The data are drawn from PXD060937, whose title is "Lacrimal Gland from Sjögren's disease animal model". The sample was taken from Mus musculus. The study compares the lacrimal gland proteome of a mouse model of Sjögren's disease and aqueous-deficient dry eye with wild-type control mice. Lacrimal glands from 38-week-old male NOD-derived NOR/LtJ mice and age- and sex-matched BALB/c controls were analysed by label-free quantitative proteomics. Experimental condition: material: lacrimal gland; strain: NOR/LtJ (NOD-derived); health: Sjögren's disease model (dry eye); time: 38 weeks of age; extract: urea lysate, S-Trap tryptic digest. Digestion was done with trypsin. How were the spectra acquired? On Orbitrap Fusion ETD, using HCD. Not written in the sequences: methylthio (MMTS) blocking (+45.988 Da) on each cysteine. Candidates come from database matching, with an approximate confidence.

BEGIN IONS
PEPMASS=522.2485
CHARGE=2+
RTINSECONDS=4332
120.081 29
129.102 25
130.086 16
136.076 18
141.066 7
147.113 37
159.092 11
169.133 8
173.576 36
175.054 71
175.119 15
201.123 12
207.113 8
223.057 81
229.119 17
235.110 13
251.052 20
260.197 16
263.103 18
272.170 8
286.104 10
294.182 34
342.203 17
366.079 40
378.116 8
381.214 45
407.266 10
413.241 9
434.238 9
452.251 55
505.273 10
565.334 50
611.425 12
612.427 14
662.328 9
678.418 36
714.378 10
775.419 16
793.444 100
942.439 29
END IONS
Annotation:
  793.444 y7
  223.057 a2
  452.251 y4
  565.334 y5
  381.214 y3
  366.079 b3
  147.113 y1
  678.418 y6
  294.182 y2
  120.081 imm. F
  942.439 y8
  129.102 y1-H2O
  251.052 b2
  229.119 internal DL
  342.203 internal DLL
  130.086 y1-NH3
  235.110 internal SF
  201.123 internal DL-CO
  413.241 internal DLLA
  434.238 y4-H2O
  378.116 internal CDL
  207.113 internal SF-CO
Best match: TCDLLASFK
Confidence: 0.99
Theoretical neutral mass: 1042.4827 Da; Precursor mass error: -0.3 ppm; Explained intensity: 70%; Bonds covered: 8 of 8; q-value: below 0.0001; Precursor neutral mass: 1042.482 Da